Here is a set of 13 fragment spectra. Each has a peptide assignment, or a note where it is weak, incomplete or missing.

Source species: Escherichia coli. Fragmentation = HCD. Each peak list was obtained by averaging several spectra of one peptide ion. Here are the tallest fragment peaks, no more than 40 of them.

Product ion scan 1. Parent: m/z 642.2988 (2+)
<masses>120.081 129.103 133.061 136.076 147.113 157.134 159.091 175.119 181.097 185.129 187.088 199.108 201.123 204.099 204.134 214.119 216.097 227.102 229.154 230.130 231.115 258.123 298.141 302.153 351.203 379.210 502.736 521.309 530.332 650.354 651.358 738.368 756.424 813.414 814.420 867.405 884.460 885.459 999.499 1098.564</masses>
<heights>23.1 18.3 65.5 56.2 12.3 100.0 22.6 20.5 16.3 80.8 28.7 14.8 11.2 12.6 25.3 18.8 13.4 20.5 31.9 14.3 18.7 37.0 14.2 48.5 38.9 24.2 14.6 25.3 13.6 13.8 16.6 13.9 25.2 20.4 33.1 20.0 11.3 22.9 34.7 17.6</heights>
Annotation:
y1 +N: 133.061
y2 +A: 204.099
b2 +AW: 258.123
a2: 230.130
imm. Y: 136.076
imm. W: 159.091
Top hit: AWLDSSYLSGAN
Confidence: 0.90
Alternative assignments: none close
Modifications: none; Elemental formula: C57H82N14O20; Protein match: 2-oxoglutarate dehydrogenase E1 component (sucA, P0AFG3)

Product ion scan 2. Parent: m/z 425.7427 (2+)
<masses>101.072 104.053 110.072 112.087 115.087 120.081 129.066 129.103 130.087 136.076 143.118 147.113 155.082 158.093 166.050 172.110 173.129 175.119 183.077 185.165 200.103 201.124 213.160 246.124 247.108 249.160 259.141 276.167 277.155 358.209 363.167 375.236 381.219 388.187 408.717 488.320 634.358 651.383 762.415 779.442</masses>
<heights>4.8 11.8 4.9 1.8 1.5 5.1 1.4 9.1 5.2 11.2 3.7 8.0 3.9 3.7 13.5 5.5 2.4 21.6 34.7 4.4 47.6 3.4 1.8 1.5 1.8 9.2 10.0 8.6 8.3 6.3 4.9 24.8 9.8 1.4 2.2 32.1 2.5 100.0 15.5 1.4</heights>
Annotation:
y1 +R: 175.119
y2 +T: 276.167
y3 +V: 375.236
y4 +I: 488.320
y5 +Y: 651.383
y6 +Q: 779.442
b2 +AQ: 200.103
b3 +Y: 363.167
y1-NH3: 158.093
y2-NH3: 259.141
y3-NH3: 358.209
y5-NH3: 634.358
y6-NH3: 762.415
y6-H2O++: 381.219
b2-NH3: 183.077
a2: 172.110
internal-VT-CO: 173.129
internal-IV-CO: 185.165
internal-VT: 201.124
internal-IV: 213.160
internal-YI-CO: 249.160
internal-YI: 277.155
imm. Q: 101.072
imm. R-NH3: 112.087
imm. Y: 136.076
Top hit: AQYIVTR
Confidence: 0.99
Alternative assignments: none close
Modifications: none; Elemental formula: C38H63N11O11

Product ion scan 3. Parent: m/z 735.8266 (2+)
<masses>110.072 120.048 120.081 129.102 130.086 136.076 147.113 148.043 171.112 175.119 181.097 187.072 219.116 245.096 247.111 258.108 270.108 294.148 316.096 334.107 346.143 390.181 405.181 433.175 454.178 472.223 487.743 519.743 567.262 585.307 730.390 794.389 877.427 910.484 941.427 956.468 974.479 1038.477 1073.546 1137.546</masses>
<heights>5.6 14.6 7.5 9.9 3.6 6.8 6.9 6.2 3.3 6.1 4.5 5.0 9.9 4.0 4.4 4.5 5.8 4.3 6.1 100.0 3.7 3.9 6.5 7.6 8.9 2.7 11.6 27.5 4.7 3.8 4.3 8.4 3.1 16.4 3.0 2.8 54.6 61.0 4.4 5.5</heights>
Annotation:
y1 +K: 147.113
y2 +M[Oxidation]: 294.148
y3 +C[Carbamidomethyl]: 454.178
y4 +L: 567.262
y7 +GGL: 794.389
y8 +M[Oxidation]: 941.427
y9 +P: 1038.477
y9++: 519.743
y10 +V: 1137.546
b2 +DA: 187.072
b3 +M[Oxidation]: 334.107
b4 +V: 433.175
y1-H2O: 129.102
y1-NH3: 130.086
y3-CH4SO: 390.181
y7-CH4SO: 730.390
y8-CH4SO: 877.427
y9-CH4SO: 974.479
y9-CH4SO++: 487.743
y10-CH4SO: 1073.546
b3-CH4SO: 270.108
b3-H2O: 316.096
a4: 405.181
internal-GL: 171.112
internal-M[Oxidation]V-CO: 219.116
internal-PM[Oxidation]: 245.096
internal-M[Oxidation]V: 247.111
internal-PM[Oxidation]GGL: 472.223
internal-PM[Oxidation]GGLL: 585.307
Top hit: DAM[Oxidation]VPM[Oxidation]GGLLC[Carbamidomethyl]M[Oxidation]K
Confidence: 0.99
Alternative assignments: none close
Modifications: oxidation on M3, oxidation on M6, carbamidomethylation on C11 and oxidation on M12; Elemental formula: C59H103N15O20S4; Protein match: Tryptophanase (tnaA, P0A853)

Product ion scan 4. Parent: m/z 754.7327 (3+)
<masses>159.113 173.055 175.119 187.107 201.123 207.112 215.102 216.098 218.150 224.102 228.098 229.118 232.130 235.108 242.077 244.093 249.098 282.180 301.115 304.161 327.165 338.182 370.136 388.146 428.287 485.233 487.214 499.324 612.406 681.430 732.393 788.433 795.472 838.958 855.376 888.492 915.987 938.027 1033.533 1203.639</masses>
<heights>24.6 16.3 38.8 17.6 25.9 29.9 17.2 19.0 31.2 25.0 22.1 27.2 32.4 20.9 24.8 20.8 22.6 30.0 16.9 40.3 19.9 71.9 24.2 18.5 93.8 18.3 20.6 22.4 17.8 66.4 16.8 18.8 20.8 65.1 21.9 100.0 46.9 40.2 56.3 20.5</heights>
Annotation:
y1 +R: 175.119
y14++: 788.433
y15++ +T: 838.958
y16++ +V: 888.492
y17++ +V: 938.027
b2 +DG: 173.055
b4 +SQ: 388.146
b5 +V: 487.214
y11-NH3: 1203.639
b3-H2O: 242.077
b4-H2O: 370.136
Top hit: DGSQVVTLNQGTRFEGTALLR
Confidence: 0.90
Alternative assignments: none close
Modifications: none; Elemental formula: C96H160N30O33; Protein match: Lipopolysaccharide export system permease protein LptF (lptF, P0AF98)

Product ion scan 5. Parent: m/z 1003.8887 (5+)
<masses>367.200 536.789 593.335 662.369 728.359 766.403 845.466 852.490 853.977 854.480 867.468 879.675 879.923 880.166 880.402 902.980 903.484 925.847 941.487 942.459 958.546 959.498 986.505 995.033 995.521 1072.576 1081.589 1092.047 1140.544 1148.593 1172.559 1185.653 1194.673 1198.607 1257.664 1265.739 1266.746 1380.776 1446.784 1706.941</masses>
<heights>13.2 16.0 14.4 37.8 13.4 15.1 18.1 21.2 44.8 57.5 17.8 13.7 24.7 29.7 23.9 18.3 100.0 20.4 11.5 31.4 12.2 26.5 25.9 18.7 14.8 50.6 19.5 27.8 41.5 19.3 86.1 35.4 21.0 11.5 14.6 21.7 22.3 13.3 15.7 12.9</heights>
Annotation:
y13: 1257.664
y18++: 986.505
y20++ +PN: 1092.047
y20+++: 728.359
y21++ +L: 1148.593
y32+++: 1172.559
b8: 959.498
b9 +L: 1072.576
b9++: 536.789
b10 +I: 1185.653
b10++: 593.335
b8-H2O: 941.487
b8-NH3: 942.459
b11-H2O: 1266.746
Top hit: DLPKVQYDLIVTN[Deamidated]PPYVDAEDMSDLPNEYRHEPELGLASGTDGLK
Confidence: 0.60
Alternative assignments: anything else, 0.40

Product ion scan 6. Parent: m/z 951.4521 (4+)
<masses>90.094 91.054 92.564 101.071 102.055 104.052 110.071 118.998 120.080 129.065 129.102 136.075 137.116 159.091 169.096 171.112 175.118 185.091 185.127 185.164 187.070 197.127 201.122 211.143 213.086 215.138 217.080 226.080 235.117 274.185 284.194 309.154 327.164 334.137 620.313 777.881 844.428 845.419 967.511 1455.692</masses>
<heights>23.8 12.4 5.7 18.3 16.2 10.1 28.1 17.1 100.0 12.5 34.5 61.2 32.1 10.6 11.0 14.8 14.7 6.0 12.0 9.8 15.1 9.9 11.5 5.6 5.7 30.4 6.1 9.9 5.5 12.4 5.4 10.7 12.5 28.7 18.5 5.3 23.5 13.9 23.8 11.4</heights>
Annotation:
y1 +R: 175.118
y2 +V: 274.185
y6: 620.313
y9 +PHL: 967.511
y15: 1455.692
y16++ +V: 777.881
b2 +DA: 187.070
b3 +F: 334.137
internal-PTQ-H2O: 309.154
internal-PTQ: 327.164
imm. Q: 101.071
imm. E: 102.055
imm. H: 110.071
imm. F: 120.080
Top hit: DAFVQGEDIVLSEENEFPTQVGDASGTPHLSVGCVR
Confidence: 0.60
Alternative assignments: anything else, 0.40

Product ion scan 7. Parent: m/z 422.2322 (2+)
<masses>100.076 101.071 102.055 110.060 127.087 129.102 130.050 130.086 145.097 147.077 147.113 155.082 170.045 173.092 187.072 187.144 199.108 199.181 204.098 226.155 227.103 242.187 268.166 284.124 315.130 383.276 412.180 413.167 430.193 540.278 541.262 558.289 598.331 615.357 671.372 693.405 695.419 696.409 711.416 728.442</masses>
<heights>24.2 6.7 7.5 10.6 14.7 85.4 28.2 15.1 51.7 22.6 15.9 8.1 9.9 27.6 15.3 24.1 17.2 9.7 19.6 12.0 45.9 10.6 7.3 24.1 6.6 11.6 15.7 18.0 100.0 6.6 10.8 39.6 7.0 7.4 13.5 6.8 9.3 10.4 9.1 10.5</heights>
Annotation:
y1 +Q: 147.077
y2 +G: 204.098
y4 +PE: 430.193
y5 +K: 558.289
y6 +L: 671.372
b2 +AT: 173.092
y1-NH3: 130.050
y2-NH3: 187.072
y3-H2O: 315.130
y4-H2O: 412.180
y4-NH3: 413.167
y5-H2O: 540.278
y5-NH3: 541.262
b2-H2O: 155.082
b3-H2O: 268.166
a2: 145.097
internal-PE-CO: 199.108
internal-KP: 226.155
internal-PE: 227.103
internal-LK: 242.187
internal-PEG: 284.124
imm. Q: 101.071
imm. E: 102.055
Top hit: ATLKPEGQ
Confidence: 0.99
Alternative assignments: none close
Modifications: none; Elemental formula: C36H62N10O13; Protein match: Outer membrane protein A (ompA, P0A910)

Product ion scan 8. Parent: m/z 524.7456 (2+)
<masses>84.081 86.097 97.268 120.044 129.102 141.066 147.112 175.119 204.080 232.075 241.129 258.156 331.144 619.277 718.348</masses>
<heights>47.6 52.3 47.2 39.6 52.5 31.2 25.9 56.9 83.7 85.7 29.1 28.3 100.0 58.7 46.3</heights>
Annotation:
y1 +R: 175.119
y6: 619.277
y7 +V: 718.348
b2 +C[Carbamidomethyl]A: 232.075
b3 +V: 331.144
a2: 204.080
Top hit: C[Carbamidomethyl]AVVGGNESR
Confidence: 0.90
Alternative assignments: none close
Modifications: carbamidomethylation on C1; Elemental formula: C40H69N15O16S; Protein match: HTH-type transcriptional regulator CynR (cynR, P27111)

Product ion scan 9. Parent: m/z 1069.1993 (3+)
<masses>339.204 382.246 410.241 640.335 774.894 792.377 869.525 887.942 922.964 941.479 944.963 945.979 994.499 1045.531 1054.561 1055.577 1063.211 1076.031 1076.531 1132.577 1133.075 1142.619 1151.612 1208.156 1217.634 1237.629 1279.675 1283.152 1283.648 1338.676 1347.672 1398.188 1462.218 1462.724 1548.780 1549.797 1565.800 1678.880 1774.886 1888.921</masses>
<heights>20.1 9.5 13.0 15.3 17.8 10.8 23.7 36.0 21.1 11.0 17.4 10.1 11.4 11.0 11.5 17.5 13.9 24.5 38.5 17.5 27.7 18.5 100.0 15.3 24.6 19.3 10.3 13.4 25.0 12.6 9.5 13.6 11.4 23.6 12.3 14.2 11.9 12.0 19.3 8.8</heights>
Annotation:
y9: 869.525
y11 +GE: 1055.577
y12 +S: 1142.619
y13 +H: 1279.675
y16 +GPD: 1548.780
y16++: 774.894
y18 +PE: 1774.886
y18++: 887.942
y21++ +YVN[Deamidated]: 1076.531
y22++ +I: 1133.075
y25++ +MGL: 1283.648
y29++: 1462.724
y31+++ +PL: 1045.531
b4: 339.204
b5 +A: 410.241
b7 +TE: 640.335
b10 +MGL: 941.479
b11 +I: 1054.561
b12 +Y: 1217.634
b21++: 1076.031
a5: 382.246
precursor-H2O+++: 1063.211
y16 13C: 1549.797
Top hit: APLGATEMGLIYVN[Deamidated]PEGPDHSGEPLSAAAAIR
Confidence: 0.90
Alternative assignments: none close
Modifications: deamidation on N14; Elemental formula: C140H221N37O47S; Protein match: Catalase-peroxidase (katG, P13029)

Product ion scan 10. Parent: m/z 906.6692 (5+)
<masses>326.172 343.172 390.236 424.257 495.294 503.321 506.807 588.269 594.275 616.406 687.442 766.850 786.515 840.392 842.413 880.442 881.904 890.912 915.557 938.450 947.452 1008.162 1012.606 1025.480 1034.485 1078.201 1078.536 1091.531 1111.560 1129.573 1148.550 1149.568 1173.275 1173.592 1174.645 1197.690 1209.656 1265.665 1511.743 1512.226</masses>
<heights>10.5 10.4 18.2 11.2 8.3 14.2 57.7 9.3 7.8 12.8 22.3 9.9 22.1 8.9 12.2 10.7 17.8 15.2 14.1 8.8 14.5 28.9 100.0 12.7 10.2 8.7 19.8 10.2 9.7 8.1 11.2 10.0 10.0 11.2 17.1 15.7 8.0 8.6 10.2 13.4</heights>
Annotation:
y4: 390.236
y5 +L: 503.321
y6 +I: 616.406
y7 +A: 687.442
y8 +V: 786.515
y9 +E: 915.557
y10 +P: 1012.606
y10++: 506.807
b3 +ARD: 343.172
b15++: 766.850
b16++ +F: 840.392
b17++ +T: 890.912
b17+++: 594.275
b18++ +I: 947.452
b20++ +SS: 1034.485
b30++: 1511.743
b30+++: 1008.162
b32+++ +PI: 1078.201
b34+++ +VN[Deamidated]: 1149.568
b17-H2O++: 881.904
b18-H2O++: 938.450
b20-H2O++: 1025.480
internal-PEV: 326.172
b32+++ 13C: 1078.536
b30++ 13C: 1512.226
Top hit: ARDGKLTAGEMQGGC[Carbamidomethyl]FTISSIGGLGTTHFAPIVN[Deamidated]APEVAILGVSK
Confidence: 0.90
Alternative assignments: none close
Modifications: carbamidomethylation on C15 and deamidation on N34; Elemental formula: C198H322N54O63S2; Protein match: Dihydrolipoyllysine-residue acetyltransferase component of pyruvate dehydrogenase complex (aceF, P06959)

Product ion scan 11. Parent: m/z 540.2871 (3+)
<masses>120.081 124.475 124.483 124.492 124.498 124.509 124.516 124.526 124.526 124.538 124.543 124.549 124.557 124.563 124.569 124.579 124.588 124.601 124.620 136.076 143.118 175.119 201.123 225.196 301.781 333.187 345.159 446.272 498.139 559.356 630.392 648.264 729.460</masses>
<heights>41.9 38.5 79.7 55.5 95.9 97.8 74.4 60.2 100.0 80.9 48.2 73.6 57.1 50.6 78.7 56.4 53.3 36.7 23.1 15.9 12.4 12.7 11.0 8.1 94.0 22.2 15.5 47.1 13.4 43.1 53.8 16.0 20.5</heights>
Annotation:
y1 +R: 175.119
y3 +TG: 333.187
y4 +I: 446.272
y5 +I: 559.356
y6 +A: 630.392
y7 +V: 729.460
b3 +C[Carbamidomethyl]AL: 345.159
b6 +TSD: 648.264
Top hit: C[Carbamidomethyl]ALTSDIEVAIITGR
Confidence: 0.90
Alternative assignments: none close
Modifications: carbamidomethylation on C1; Elemental formula: C68H119N19O24S; Protein match: 3-deoxy-D-manno-octulosonate 8-phosphate phosphatase KdsC (kdsC, P0ABZ4)

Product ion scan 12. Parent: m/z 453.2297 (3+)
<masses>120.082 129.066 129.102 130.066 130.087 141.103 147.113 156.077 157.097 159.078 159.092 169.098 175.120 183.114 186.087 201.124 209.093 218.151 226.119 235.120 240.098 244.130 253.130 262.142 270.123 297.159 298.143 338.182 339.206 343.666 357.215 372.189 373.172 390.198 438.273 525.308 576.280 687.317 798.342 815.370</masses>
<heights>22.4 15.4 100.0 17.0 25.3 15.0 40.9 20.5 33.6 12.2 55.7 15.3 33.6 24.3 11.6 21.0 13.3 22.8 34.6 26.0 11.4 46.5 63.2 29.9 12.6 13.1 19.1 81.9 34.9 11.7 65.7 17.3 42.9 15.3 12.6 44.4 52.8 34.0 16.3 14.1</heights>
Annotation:
y1 +K: 147.113
y2 +D: 262.142
y3 +Q: 390.198
y4 +W: 576.280
b2 +DK: 244.130
b3 +I: 357.215
b5 +PA: 525.308
y1-H2O: 129.102
y1-NH3: 130.087
y3-H2O: 372.189
y3-NH3: 373.172
y5-NH3: 687.317
y5-H2O++: 343.666
y6-H2O: 815.370
b2-H2O: 226.119
b3-H2O: 339.206
internal-PA-CO: 141.103
internal-PA: 169.098
internal-PAE: 298.143
imm. W: 159.092
Top hit: DKIPAEQWQDK
Confidence: 0.99
Alternative assignments: none close
Modifications: none; Elemental formula: C60H92N16O20

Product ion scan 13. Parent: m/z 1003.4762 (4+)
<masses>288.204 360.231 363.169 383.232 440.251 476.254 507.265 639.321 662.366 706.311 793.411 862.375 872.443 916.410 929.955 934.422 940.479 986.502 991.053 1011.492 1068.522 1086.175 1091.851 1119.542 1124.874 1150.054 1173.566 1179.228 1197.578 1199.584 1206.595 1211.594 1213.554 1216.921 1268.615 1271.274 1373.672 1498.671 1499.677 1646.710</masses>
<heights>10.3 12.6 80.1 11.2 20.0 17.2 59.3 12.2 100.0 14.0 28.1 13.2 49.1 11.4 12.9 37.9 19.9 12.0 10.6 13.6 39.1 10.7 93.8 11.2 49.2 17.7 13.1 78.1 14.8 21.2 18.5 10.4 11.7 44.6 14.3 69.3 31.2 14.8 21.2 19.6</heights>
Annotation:
y8++: 507.265
y15++: 872.443
y16++ +D: 929.955
y17++ +Y: 1011.492
y18++ +N: 1068.522
y19++ +Y: 1150.054
y20++ +I: 1206.595
y27+++: 1091.851
y28+++ +V: 1124.874
y29+++ +Y: 1179.228
y30+++ +L: 1216.921
y31+++ +Y: 1271.274
b3 +AQY: 363.169
b4 +L: 476.254
b5 +Y: 639.321
y10-H2O: 1197.578
Top hit: AQYLYVPYRDQSDIYNYDSSLLQSDYSGLFRDR
Confidence: 0.90
Alternative assignments: none close
Modifications: none; Elemental formula: C180H260N46O59; Protein match: LPS-assembly protein LptD (lptD, P31554)